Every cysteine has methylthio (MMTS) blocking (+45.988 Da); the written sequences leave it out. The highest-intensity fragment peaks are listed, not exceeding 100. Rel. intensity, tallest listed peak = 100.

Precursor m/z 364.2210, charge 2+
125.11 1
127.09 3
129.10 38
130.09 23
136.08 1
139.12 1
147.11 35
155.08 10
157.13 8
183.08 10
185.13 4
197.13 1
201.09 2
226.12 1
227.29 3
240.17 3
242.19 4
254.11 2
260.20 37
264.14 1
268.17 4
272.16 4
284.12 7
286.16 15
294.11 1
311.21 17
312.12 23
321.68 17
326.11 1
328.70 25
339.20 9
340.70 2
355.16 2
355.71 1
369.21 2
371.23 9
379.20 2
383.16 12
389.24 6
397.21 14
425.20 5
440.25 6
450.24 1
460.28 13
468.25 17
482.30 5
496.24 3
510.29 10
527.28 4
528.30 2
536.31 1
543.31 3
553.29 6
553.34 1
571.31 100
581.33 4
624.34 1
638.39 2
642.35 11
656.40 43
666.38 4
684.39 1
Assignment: ALT[Dehydrated]AELK (confidence 90%)
Calculated monoisotopic mass: 726.4276 Da
Error: -0.2 ppm
Intensity explained: 60%
Cleavages seen: 6 of 6
Labelled peaks: y1 = 147.11, y2 = 260.20, y3 = 389.24, y4 = 460.28, y5 = 543.31, y5++ = 272.16, y6 = 656.40, y6++ = 328.70, b2 = 185.13, b3 = 268.17, b4 = 339.20, b5 = 468.25, b6 = 581.33, y1-H2O = 129.10, y1-NH3 = 130.09, y2-H2O = 242.19, y3-H2O = 371.23, y6-H2O = 638.39, b5-H2O = 450.24, a2 = 157.13, a3 = 240.17, a4 = 311.21, a5 = 440.25, a6 = 553.34, parent-NH3++ = 355.71, int(T[Dehydrated]A-CO) = 127.09, int(T[Dehydrated]A) = 155.08, int(AE-H2O) = 183.08, int(LT[Dehydrated]) = 197.13, int(AE) = 201.09, int(T[Dehydrated]AE) = 284.12, int(LT[Dehydrated]AE) = 397.21

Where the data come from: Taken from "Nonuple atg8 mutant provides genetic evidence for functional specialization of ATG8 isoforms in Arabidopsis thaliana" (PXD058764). Sampled organism(s): Arabidopsis thaliana. Sample conditions: strain: Col-0; material: seedlings, 7-day-old; extract: streptavidin pull-down of biotinylated proteins, on-bead trypsin digest. Digestion: trypsin. Fragmentation by HCD; spectra measured on Orbitrap Exploris 480.